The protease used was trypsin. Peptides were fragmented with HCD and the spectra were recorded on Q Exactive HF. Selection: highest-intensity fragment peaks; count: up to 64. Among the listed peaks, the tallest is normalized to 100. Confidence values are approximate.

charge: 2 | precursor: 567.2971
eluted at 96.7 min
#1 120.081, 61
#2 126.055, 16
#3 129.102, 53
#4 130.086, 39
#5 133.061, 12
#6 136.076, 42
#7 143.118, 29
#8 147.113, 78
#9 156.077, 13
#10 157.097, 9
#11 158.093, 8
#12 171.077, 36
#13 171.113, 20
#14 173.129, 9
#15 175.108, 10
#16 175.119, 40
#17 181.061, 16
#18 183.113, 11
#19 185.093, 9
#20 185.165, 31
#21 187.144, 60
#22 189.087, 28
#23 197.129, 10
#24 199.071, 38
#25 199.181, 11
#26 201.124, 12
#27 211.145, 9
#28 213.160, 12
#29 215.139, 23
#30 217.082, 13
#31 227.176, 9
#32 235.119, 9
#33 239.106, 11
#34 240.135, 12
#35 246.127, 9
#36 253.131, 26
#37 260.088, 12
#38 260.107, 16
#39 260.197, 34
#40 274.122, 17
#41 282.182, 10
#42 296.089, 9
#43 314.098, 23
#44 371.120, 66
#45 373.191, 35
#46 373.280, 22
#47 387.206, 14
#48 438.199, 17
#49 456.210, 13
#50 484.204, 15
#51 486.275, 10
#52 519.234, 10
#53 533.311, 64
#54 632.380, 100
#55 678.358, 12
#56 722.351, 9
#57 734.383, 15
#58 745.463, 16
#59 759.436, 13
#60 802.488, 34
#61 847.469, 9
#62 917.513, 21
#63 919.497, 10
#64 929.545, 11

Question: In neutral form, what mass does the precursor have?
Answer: Take the m/z, subtract 1.00728, multiply what remains by 2, and you get 1132.580 Da.

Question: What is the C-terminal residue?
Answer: Residue: lysine (K).

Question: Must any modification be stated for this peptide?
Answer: Yes. The peptide carries the following: carbamidomethylation on C7.

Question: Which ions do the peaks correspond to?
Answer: y1+ +K (147.11) | y2+ +L (260.20) | y3+ +L (373.28) | y4+ +C(+57.02) (533.31) | y5+ +V (632.38) | y6+ +L (745.46) | y7+ +G (802.49) | y8+ +D (917.51) | b2+ +ES (217.08) | y1-H2O+ (129.10) | y1-NH3+ (130.09) | b2-H2O+ (199.07) | b3-H2O+ (314.10) | b4-H2O+ (371.12) | b5-H2O+ (484.20) | a2+ (189.09) | GL-CO internal (143.12) | GL internal (171.11) | LV-CO internal (185.17) | LL-CO internal (199.18) | LV internal (213.16) | LL internal (227.18) | C(+57.02)L-CO internal (246.13) | SDG internal (260.09) | VC(+57.02) internal (260.11) | C(+57.02)L internal (274.12) | LVC(+57.02) internal (373.19) | C(+57.02)LL internal (387.21) | LVC(+57.02)L internal (486.28)

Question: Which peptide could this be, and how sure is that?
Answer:
#1 ESDGLVC(+57.02)LLK (firm)

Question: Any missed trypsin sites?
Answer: No, none.

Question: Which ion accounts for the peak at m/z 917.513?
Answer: At m/z 917.513: y8+, corresponding to the last 8 residues (DGLVCLLK), charge 1+.